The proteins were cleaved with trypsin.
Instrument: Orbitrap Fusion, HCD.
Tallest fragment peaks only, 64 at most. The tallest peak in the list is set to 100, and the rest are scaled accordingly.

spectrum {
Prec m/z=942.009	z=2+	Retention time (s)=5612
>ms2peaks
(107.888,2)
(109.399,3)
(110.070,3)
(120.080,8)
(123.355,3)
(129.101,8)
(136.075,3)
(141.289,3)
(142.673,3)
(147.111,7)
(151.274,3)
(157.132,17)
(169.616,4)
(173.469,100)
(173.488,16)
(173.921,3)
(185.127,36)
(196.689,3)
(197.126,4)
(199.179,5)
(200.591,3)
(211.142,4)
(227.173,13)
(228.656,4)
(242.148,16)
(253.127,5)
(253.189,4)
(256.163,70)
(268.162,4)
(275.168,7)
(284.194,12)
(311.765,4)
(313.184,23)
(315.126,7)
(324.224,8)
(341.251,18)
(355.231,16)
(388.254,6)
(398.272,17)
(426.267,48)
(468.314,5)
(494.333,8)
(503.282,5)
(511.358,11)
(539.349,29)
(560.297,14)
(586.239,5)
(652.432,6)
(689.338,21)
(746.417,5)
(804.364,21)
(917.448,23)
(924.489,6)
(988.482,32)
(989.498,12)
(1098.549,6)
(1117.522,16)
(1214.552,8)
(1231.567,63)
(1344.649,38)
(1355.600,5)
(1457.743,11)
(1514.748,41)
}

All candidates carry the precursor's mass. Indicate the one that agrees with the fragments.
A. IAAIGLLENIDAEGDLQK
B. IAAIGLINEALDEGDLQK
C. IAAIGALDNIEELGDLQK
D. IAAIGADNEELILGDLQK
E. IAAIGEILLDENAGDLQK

It is B, IAAIGLINEALDEGDLQK. The b and y ion matches total 16 for A, 19 for B, 10 for C, 10 for D and 10 for E.

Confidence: very strong, 99%
What each peak is: y1-H2O = 129.101, y1 = 147.111, a2 = 157.132, b2 = 185.127, int LI-CO = 199.179, int LI = 227.173, int LQ = 242.148, b3 = 256.163, y2 = 275.168, int IGL = 284.194, int AAIG = 313.184, int NEA = 315.126, int AIGL = 355.231, y3 = 388.254, a5 = 398.272, b5 = 426.267, y4 = 503.282, a6 = 511.358, b6 = 539.349, y5 = 560.297, b7 = 652.432, y6 = 689.338, y7 = 804.364, y8 = 917.448, y9 = 988.482, y10 = 1117.522, y11-NH3 = 1214.552, y11 = 1231.567, y12 = 1344.649, y13 = 1457.743, y14 = 1514.748